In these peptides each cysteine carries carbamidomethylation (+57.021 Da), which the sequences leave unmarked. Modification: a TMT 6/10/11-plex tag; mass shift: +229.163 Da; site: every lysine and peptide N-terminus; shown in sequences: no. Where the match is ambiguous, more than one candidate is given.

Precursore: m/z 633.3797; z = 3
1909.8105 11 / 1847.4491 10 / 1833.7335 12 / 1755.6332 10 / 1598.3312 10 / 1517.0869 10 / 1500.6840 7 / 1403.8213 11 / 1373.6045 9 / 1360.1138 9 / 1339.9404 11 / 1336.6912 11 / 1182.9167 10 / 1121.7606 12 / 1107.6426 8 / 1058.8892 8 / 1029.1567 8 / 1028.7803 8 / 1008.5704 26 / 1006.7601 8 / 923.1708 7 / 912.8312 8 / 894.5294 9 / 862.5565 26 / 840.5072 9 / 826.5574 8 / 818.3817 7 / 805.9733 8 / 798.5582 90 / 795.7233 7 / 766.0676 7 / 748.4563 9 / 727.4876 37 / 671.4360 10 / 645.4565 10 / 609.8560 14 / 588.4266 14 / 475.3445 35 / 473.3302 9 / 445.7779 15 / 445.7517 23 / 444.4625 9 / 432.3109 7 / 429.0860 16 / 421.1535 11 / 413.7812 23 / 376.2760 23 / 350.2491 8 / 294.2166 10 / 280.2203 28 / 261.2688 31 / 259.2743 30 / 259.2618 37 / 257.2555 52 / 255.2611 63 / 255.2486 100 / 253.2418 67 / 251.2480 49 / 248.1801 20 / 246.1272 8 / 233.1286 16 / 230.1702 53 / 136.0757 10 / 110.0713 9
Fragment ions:
- imm(Y), 136.08
- intact tag, 230.17
- b1^2, 294.22
- y1, 376.28
- b4^2, 445.78
- y2, 475.34
- y3, 588.43
- b3-64, 727.49
- y4, 748.46
- b4-64, 826.56
- y6, 1008.57
- y7, 1107.64
Best candidate: KM(+15.99)GVPYCIVK
Confidence: 0.90
Also possible: n/a
Elemental formula: C78[13C]12H151N16[15N]3O20S2 | Theoretical neutral mass: 1897.1138 Da | Explained intensity: 20% | Cleavages seen: 7 of 9 | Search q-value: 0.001 | Protein match: 60S ribosomal protein L7a (A0A3Q2E8Q3) | Protein positions: 184-193 | Protein's organism: Cyprinodon variegatus | Order not fixed by the main ion series: M2-G3, P5-Y6

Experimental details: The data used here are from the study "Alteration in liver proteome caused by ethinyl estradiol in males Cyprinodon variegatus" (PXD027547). organism=Cyprinodon variegatus. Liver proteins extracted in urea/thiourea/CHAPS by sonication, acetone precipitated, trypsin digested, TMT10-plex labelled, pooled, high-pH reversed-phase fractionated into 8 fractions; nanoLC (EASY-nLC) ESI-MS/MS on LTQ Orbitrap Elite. Sample conditions: run type: fraction series; material: liver; sex: male; TMT mix: 5 ethinyl estradiol 100 ng/L pools and 5 solvent control (DMSO) pools; time: 7 days exposure. Proteolytic enzyme: trypsin. Tandem mass spectra were obtained on LTQ Orbitrap Elite.